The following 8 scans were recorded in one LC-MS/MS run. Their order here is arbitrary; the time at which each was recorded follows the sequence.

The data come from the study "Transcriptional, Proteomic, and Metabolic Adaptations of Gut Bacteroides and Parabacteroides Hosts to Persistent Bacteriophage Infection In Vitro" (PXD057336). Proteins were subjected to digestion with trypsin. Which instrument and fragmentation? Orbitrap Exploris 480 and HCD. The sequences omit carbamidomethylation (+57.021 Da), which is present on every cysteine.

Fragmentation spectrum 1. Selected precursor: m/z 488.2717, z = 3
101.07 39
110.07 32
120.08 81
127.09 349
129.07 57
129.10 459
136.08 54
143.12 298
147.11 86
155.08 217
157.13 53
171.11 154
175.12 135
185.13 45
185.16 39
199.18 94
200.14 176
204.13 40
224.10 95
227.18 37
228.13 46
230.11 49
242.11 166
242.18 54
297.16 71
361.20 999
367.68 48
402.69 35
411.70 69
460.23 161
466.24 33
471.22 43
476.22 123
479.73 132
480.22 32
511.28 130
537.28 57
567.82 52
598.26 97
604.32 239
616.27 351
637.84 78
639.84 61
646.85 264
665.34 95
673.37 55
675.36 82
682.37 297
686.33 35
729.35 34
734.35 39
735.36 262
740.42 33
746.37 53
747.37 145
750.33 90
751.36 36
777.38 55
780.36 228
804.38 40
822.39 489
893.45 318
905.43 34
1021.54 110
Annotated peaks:
175.12 → y1
466.24 → y3
537.28 → y4
665.34 → y5
780.36 → y6
893.45 → y7
1021.54 → y8
511.28 → y8++
567.82 → y9++
646.85 → y11++
682.37 → y12++
171.11 → b2
228.13 → b3
637.84 → y11-H2O++
673.37 → y12-H2O++
143.12 → a2
200.14 → a3
230.11 → internal AGT
101.07 → imm(Q)
136.08 → imm(Y)
Likeliest peptide: VAGTLKIDQAQYR
Match probability: 0.99
Retention time: 47.7 min

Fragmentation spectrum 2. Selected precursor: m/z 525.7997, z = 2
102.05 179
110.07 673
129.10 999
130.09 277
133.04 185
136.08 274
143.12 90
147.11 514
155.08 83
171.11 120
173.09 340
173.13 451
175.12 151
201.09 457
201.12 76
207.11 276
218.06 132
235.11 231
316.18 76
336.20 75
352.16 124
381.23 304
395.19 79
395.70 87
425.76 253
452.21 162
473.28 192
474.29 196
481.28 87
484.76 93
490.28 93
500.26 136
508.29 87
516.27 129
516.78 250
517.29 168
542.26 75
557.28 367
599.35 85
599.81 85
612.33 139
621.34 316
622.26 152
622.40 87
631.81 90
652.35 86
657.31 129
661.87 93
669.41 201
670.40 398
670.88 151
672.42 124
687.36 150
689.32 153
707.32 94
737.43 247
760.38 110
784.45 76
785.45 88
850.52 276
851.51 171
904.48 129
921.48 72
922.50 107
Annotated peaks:
147.11 → y1
381.23 → y3
622.40 → y5
737.43 → y6
850.52 → y7
425.76 → y7++
490.28 → y8++
201.09 → b2
557.28 → b5
904.48 → b8
129.10 → y1-H2O
130.09 → y1-NH3
481.28 → y8-H2O++
173.09 → a2
517.29 → p-NH3++
102.05 → imm(E)
110.07 → imm(H)
Likeliest peptide: AELDKLPHK
Match probability: 0.99
Retention time: 36.6 min

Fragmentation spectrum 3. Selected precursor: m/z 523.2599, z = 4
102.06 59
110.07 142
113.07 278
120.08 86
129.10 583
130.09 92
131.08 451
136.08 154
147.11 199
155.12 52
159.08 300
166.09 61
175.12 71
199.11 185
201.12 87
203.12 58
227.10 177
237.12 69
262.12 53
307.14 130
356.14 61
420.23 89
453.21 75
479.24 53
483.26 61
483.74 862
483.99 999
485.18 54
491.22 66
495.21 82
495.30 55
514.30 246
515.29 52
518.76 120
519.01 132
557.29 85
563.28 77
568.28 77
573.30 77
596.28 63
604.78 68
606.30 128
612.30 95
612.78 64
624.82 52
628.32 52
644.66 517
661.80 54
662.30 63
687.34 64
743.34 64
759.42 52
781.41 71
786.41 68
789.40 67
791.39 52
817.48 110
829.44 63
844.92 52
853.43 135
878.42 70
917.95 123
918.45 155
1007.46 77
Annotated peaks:
147.11 → y1
307.14 → y2
420.23 → y3
557.29 → y4
628.32 → y5
791.39 → y6
878.42 → y7
1007.46 → y8
568.28 → y9++
624.82 → y10++
483.26 → y12+++
853.43 → y14++
917.95 → y15++
612.30 → y15+++
644.66 → y16+++
483.74 → y16++++
159.08 → b2
129.10 → y1-H2O
130.09 → y1-NH3
844.92 → y14-NH3++
131.08 → a2
518.76 → p-H2O++++
519.01 → p-NH3++++
356.14 → internal PEE
485.18 → internal PEEE
102.06 → imm(E)
110.07 → imm(H)
136.08 → imm(Y)
483.99 → y16++++ isotope
918.45 → y15++ isotope
Likeliest peptide: GTPEEEAKLKESYAHLCK
Match probability: 0.99
Retention time: 46.5 min

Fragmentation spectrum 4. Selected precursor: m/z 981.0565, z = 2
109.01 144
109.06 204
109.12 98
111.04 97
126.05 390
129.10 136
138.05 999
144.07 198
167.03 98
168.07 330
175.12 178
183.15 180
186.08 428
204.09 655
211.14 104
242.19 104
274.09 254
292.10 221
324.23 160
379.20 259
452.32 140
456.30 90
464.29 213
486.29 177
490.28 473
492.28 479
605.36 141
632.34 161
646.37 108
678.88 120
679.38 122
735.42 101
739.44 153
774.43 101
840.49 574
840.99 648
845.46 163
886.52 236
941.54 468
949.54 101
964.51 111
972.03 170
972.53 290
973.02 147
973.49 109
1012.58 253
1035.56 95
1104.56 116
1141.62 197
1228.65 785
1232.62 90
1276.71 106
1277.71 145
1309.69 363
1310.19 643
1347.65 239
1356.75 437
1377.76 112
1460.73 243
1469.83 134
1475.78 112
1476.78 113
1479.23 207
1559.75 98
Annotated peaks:
175.12 → y1
632.34 → y6
941.54 → y9
1012.58 → y10
1141.62 → y11
1228.65 → y12
1356.75 → y13
678.88 → y13++
1469.83 → y14
735.42 → y14++
840.49 → y16++
379.20 → b4
492.28 → b5
605.36 → b6
949.54 → b9
464.29 → a5
972.53 → p-NH3++
324.23 → internal PLL
452.32 → internal PLLK
679.38 → y13++ isotope
840.99 → y16++ isotope
Likeliest peptide: (pyro)-QAVPLLKSEAPIVGTGIER
Match probability: 0.99
Retention time: 93.2 min

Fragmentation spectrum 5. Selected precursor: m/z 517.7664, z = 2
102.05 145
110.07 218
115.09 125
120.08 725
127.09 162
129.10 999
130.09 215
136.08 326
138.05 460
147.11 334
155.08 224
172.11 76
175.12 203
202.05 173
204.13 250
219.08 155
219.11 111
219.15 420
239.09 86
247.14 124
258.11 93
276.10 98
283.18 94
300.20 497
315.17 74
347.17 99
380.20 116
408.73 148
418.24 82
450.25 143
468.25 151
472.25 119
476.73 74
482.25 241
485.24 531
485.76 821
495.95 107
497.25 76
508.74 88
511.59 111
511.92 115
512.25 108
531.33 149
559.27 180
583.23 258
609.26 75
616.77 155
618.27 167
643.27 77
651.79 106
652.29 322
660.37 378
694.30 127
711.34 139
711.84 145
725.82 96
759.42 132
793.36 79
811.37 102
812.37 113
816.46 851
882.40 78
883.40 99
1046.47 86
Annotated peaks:
175.12 → y1
418.24 → y3
531.33 → y4
660.37 → y5
816.46 → y7
408.73 → y7++
482.25 → y8++
219.08 → b2
276.10 → b3
450.25 → y8-CH4SO++
155.08 → b2-CH4SO
102.05 → imm(E)
Likeliest peptide: AM(ox)GVELKDR
Match probability: 0.99
Retention time: 35.5 min

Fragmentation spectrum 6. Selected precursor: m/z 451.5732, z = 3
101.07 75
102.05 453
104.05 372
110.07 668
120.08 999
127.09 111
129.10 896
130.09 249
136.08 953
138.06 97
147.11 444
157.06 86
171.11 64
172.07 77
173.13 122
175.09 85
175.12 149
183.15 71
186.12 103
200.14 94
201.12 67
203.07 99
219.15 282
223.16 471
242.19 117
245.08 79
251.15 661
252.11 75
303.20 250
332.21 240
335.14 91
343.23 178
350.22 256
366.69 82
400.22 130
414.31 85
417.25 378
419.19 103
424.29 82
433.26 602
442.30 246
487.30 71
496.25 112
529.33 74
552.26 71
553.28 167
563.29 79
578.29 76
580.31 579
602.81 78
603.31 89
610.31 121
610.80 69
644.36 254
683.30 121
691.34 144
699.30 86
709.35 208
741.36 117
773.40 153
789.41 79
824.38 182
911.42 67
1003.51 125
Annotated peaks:
147.11 → y1
303.20 → y3
417.25 → y4
580.31 → y5
709.35 → y6
824.38 → y7
911.42 → y8
242.19 → b2
343.23 → b3
442.30 → b4
529.33 → b5
644.36 → b6
773.40 → b7
129.10 → y1-H2O
130.09 → y1-NH3
400.22 → y4-NH3
563.29 → y5-NH3
691.34 → y6-H2O
424.29 → b4-H2O
414.31 → a4
335.14 → internal YNG
102.05 → imm(E)
136.08 → imm(Y)
Likeliest peptide: KLTVSDEYNGVK
Match probability: 0.99
Retention time: 43.0 min

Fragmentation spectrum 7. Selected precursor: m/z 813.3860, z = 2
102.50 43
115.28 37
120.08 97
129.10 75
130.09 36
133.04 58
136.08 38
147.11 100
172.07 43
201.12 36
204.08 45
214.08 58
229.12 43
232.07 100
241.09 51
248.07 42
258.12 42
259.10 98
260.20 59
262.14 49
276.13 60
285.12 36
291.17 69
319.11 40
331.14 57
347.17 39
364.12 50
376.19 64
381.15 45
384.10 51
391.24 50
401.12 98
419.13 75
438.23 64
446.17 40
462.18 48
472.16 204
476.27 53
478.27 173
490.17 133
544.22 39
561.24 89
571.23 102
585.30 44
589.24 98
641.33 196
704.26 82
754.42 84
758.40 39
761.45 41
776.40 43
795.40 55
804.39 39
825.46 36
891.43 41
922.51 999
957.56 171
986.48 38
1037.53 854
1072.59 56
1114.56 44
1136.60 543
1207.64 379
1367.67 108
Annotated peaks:
147.11 → y1
260.20 → y2
391.24 → y3
478.27 → y4
641.33 → y5
754.42 → y6
922.51 → y8
1037.53 → y9
1136.60 → y10
1207.64 → y11
1367.67 → y12
172.07 → b3
259.10 → b4
419.13 → b5
490.17 → b6
589.24 → b7
704.26 → b8
129.10 → y1-H2O
130.09 → y1-NH3
241.09 → b4-H2O
401.12 → b5-H2O
472.16 → b6-H2O
571.23 → b7-H2O
462.18 → a6
561.24 → a7
804.39 → p-H2O++
204.08 → internal CA-CO
232.07 → internal CA
248.07 → internal SC
319.11 → internal SCA
331.14 → internal CAV
446.17 → internal CAVD
133.04 → imm(C(cam))
136.08 → imm(Y)
Likeliest peptide: GGGSCAVDPALYSMLK
Match probability: 0.99
Retention time: 81.9 min

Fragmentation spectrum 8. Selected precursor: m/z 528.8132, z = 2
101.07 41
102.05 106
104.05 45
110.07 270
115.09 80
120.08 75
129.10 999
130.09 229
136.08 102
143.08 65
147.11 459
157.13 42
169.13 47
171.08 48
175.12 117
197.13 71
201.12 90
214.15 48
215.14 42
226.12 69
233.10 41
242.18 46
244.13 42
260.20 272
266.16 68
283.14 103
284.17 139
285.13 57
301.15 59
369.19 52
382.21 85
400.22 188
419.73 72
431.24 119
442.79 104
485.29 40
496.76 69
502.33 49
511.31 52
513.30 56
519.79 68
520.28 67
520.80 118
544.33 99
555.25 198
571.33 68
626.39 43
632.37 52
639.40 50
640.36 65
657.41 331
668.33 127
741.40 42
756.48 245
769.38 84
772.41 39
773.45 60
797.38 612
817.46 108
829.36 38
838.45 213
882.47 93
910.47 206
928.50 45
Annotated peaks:
147.11 → y1
284.17 → y2
431.24 → y3
544.33 → y4
657.41 → y5
756.48 → y6
442.79 → y7++
301.15 → b3
400.22 → b4
513.30 → b5
626.39 → b6
773.45 → b7
129.10 → y1-H2O
130.09 → y1-NH3
266.16 → y2-H2O
283.14 → b3-H2O
382.21 → b4-H2O
110.07 → imm(H)
120.08 → imm(F)
Likeliest peptide: GDKVLIFHK
Match probability: 0.99
Likely co-fragmented peptide: RPDADLELK (2+, m/z 528.79): y2 260.20, b3 369.19, y4 502.33, b5 555.25, b6 668.33, b7 797.38, b8 910.47
Retention time: 43.0 min